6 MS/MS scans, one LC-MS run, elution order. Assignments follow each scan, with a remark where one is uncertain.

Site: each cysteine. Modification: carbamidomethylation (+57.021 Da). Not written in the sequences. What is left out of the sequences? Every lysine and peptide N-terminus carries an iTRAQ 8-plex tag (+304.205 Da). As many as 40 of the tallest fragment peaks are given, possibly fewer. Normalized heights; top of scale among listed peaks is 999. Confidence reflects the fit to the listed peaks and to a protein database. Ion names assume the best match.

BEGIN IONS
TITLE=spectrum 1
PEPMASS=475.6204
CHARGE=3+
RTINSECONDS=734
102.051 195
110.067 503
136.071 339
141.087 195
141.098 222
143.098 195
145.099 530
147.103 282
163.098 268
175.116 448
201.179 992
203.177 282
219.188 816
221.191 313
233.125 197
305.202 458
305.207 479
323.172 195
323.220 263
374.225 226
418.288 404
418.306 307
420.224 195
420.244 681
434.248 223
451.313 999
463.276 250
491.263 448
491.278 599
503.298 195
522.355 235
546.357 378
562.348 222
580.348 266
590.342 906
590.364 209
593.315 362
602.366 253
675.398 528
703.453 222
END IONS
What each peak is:
| m/z | ion |
|---|---|
| 451.313 | y1 +K |
| 522.355 | y2 +A |
| 420.244 | b1 +D |
| 491.278 | b2 +A |
| 590.342 | b3 +V |
| 463.276 | a2 |
| 562.348 | a3 |
Best match: DAVIEAAK [weak] or IQENNAK [very weak]
The fragments do not clearly separate these candidates.
Measured neutral mass: 1423.839 Da

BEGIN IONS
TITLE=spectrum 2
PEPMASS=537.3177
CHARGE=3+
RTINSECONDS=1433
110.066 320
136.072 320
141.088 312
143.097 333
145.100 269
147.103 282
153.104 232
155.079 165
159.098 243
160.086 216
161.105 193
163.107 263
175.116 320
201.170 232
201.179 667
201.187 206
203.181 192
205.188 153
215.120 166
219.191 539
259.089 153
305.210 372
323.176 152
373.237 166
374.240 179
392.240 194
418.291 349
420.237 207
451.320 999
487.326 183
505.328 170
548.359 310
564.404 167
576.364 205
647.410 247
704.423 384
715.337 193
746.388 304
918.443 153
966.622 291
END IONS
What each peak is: no ion series assigned
Best match: no reliable match
Measured neutral mass: 1608.931 Da

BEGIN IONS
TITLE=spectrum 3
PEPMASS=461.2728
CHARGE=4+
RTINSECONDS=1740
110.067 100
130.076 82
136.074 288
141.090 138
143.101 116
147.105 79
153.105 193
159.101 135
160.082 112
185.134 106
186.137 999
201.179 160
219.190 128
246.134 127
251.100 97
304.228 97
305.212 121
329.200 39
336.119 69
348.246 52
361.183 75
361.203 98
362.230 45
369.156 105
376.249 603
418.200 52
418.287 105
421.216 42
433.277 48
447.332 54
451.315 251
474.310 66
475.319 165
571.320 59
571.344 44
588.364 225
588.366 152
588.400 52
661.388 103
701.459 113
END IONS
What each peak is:
| m/z | ion |
|---|---|
| 451.315 | y1 +K |
| 588.366 | y2 +H |
| 701.459 | y3 +L |
| 376.249 | b1 +A |
| 475.319 | b2 +V |
| 661.388 | b4 +AD |
| 571.344 | y2-NH3 |
| 336.119 | internal DYG |
| 136.074 | immonium Y |
| 305.212 | cleaved tag |
Best match: AVADYGLFLHK [moderate]
Measured neutral mass: 1841.062 Da

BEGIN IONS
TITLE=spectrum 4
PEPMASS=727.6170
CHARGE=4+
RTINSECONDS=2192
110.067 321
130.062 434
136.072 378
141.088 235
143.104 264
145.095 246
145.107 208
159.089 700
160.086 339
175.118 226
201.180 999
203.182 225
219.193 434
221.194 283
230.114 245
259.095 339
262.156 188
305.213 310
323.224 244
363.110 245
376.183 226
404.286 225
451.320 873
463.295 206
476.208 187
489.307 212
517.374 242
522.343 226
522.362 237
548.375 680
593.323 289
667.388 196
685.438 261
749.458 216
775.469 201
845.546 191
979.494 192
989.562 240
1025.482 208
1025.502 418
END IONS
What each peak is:
| m/z | ion |
|---|---|
| 451.320 | y1 +K |
| 489.307 | y6²⁺ |
| 305.213 | cleaved tag |
Best match: NQGSCGACWAFSATGAIEGINK [weak]
Measured neutral mass: 2906.439 Da

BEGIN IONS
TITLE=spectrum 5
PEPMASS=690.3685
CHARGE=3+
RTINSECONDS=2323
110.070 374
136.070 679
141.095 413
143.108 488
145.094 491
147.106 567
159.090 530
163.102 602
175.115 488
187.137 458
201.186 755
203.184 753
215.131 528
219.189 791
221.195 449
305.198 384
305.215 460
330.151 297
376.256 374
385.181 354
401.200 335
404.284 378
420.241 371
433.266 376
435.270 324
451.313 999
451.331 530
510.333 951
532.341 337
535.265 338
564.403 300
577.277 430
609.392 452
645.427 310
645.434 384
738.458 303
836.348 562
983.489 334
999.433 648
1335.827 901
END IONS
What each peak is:
| m/z | ion |
|---|---|
| 577.277 | y4 |
| 836.348 | y7 +GSD |
| 999.433 | y8 +Y |
| 376.256 | b1 +A |
| 433.266 | b2 +G |
| 159.090 | immonium W |
| 305.215 | cleaved tag |
Best match: AGPILSNIYGSDWESR [weak]
Measured neutral mass: 2068.084 Da

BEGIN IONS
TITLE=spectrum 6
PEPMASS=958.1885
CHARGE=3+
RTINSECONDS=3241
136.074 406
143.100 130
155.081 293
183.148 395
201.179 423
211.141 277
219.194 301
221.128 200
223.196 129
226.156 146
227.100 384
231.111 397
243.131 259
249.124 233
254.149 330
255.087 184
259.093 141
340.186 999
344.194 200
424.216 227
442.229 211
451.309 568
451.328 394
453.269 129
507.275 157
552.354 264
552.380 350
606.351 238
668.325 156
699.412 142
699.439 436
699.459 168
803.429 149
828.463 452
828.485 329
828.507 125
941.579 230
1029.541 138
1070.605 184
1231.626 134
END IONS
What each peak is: no ion series assigned
Best match: unassigned
Measured neutral mass: 2871.544 Da

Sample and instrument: The analysed material came from Arachis hypogaea. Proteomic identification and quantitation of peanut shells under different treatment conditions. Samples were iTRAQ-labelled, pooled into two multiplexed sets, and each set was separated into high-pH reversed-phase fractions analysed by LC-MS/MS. Experimental condition: run type: fraction series; material: shell; extract: high-pH reversed-phase peptide fraction; itraq channels: mixed treatment conditions. Proteins were proteolysed with trypsin. The instrument was TripleTOF 5600.